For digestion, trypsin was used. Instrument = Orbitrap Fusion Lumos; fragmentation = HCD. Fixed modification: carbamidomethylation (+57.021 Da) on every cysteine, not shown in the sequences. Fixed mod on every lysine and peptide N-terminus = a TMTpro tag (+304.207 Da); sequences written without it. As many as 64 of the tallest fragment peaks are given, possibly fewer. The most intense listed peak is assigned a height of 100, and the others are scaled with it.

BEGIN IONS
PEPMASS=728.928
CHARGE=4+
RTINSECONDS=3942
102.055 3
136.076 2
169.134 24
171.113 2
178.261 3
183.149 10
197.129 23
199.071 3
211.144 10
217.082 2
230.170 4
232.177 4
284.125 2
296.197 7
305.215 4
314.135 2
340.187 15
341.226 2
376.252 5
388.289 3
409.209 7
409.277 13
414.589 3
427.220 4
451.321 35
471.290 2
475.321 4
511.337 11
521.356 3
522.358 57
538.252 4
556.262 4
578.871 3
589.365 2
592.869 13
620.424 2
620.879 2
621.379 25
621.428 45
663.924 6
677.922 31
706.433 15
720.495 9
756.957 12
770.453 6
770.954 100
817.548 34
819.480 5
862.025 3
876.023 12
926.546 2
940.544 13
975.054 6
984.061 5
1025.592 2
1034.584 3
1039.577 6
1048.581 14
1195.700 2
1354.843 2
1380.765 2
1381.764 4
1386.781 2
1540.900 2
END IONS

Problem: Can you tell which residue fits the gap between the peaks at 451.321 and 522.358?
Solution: Peak-to-peak difference 71.037; matches alanine (A), residue mass 71.037.

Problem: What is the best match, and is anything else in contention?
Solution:
#1 AVNKYGIGEPLESEPVVAK | 99%

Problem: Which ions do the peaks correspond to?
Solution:
451.321 → y1 +K
522.358 → y2 +A
621.428 → y3 +V
720.495 → y4 +V
817.548 → y5 +P
409.277 → y5^2+
376.252 → b1 +A
475.321 → b2 +V
589.365 → b3 +N
511.337 → b4^2+ +K
592.869 → b5^2+ +Y
621.379 → b6^2+ +G
1354.843 → b7 +I
677.922 → b7^2+
706.433 → b8^2+ +G
1540.900 → b9 +E
770.954 → b9^2+
819.480 → b10^2+ +P
876.023 → b11^2+ +L
940.544 → b12^2+ +E
984.061 → b13^2+ +S
1048.581 → b14^2+ +E
975.054 → b13-H2O^2+
1039.577 → b14-H2O^2+
169.134 → internal PV-CO
171.113 → internal GI
183.149 → internal PL-CO
197.129 → internal PV
199.071 → internal ES-H2O
211.144 → internal PL
217.082 → internal ES
284.125 → internal GEP
296.197 → internal PVV
314.135 → internal SEP
340.187 → internal EPL
427.220 → internal PLES
556.262 → internal PLESE
102.055 → E immonium
136.076 → Y immonium
305.215 → whole tag

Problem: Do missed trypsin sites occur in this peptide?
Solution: The number of missed sites is 1: after K4.

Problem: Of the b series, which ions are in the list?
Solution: b1, b2, b3, b4, b5, b6, b7, b8, b9, b10, b11, b12, b13 and b14.

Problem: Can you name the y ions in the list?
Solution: y1, y2, y3, y4 and y5.